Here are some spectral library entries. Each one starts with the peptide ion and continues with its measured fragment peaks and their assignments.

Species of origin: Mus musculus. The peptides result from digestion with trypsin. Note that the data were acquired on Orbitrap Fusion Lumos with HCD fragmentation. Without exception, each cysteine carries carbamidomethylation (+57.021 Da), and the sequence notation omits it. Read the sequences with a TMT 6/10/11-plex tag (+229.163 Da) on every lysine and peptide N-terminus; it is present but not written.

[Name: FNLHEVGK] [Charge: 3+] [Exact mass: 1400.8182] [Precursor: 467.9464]
m/z,abundance,ion
110.071,322,Imm-H
120.081,33,Imm-F
136.076,18,
156.076,12,
159.091,16,
166.061,11,
173.149,21,
175.119,52,
175.156,15,
178.309,51,
179.048,11,
183.113,52,
185.165,19,
188.160,27,
200.103,17,
201.123,46,
204.134,11,
211.108,15,
213.087,19,
223.155,20,int. LH-CO
227.634,17,
229.166,23,
230.161,14,
230.170,448,whole tag
230.179,11,
234.123,11,
235.119,14,
239.114,43,int. HE-CO
242.149,12,
247.177,33,
248.181,194,
249.098,30,int. HE-H2O
251.150,13,int. LH
263.191,50,
267.108,68,int. HE
276.168,16,
278.181,16,
285.192,14,
314.999,11,
331.217,19,
345.197,26,
348.168,18,
348.213,14,
348.705,38,
349.221,15,
349.243,61,a1
357.218,186,
359.213,36,
365.397,11,
367.230,16,
371.215,76,b4++
371.717,78,
376.275,228,y1
377.238,217,b1
381.726,38,
394.264,14,
399.737,27,y5++
421.739,20,
433.297,616,y2
435.737,47,b5++
436.238,63,
440.282,12,
453.257,23,
462.278,14,
463.286,146,a2
481.269,12,
490.319,17,
491.281,1000,b2
502.281,13,
505.317,22,
510.267,39,
532.365,428,y3
542.350,18,
552.171,12,
576.370,502,a3
577.039,12,
588.348,12,
604.365,794,b3
604.403,21,
623.350,50,
631.324,38,
643.398,80,y4-H2O
658.360,17,
661.408,304,y4
671.392,12,
672.352,11,
696.401,13,
701.430,12,
708.143,13,
713.429,29,a4
723.386,19,
741.426,50,b4
793.455,40,
798.469,12,y5
799.468,28,
839.460,12,
870.467,19,b5
969.535,11,b6
1214.078,11,
1388.390,13,
$$$$
Certainty: 99%